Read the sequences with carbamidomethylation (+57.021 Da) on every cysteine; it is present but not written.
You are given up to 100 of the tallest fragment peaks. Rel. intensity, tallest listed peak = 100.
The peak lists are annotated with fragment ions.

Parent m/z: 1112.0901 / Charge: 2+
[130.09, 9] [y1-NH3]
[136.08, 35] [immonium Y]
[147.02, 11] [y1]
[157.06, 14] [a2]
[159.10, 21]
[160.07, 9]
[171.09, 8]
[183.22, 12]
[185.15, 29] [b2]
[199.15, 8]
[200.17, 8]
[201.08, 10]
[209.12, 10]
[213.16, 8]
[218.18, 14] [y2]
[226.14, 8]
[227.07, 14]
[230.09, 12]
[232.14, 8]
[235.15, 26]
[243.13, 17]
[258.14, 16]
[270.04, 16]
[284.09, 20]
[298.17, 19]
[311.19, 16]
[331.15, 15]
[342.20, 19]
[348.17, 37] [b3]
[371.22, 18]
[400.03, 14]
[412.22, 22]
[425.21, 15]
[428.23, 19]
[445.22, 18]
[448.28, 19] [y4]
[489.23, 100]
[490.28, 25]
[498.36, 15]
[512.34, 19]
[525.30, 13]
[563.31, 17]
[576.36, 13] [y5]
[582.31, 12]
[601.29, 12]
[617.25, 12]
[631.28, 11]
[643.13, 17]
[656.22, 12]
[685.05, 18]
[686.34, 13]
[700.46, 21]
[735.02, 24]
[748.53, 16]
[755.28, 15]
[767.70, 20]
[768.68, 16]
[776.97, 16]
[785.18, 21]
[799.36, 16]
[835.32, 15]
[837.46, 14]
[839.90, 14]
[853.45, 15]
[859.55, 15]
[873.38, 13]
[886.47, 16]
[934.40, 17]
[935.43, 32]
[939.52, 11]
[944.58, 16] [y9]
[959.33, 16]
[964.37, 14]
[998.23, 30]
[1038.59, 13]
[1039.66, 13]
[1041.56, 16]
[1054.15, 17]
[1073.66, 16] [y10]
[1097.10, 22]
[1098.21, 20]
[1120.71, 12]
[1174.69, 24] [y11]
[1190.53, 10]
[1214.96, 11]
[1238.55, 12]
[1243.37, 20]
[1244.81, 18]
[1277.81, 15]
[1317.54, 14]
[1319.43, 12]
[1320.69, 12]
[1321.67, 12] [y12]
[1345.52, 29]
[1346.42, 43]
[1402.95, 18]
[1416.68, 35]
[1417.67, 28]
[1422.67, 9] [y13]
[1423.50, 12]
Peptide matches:
1. IAYLGPEGTFTEAALLQMVAK (0.90)
Calculated mass: 2222.1657 Da; Precursor mass error: -0.0 ppm; Intensity explained: 15%; Cleavages seen: 11 of 20; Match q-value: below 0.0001; Organism: Mycolicibacterium smegmatis; Observed mass: 2222.166 Da

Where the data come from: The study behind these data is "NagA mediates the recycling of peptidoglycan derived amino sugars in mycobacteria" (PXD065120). The specimen is from Mycolicibacterium smegmatis. The sample: material: whole cells; medium: Middlebrook 7H9; time: mid-exponential phase (OD600 0.8); genotype: nagA deletion mutant. The proteins had been digested by trypsin. Mass spectrometer used: Orbitrap Fusion. Fragment m/z values are accurate only to about 0.5.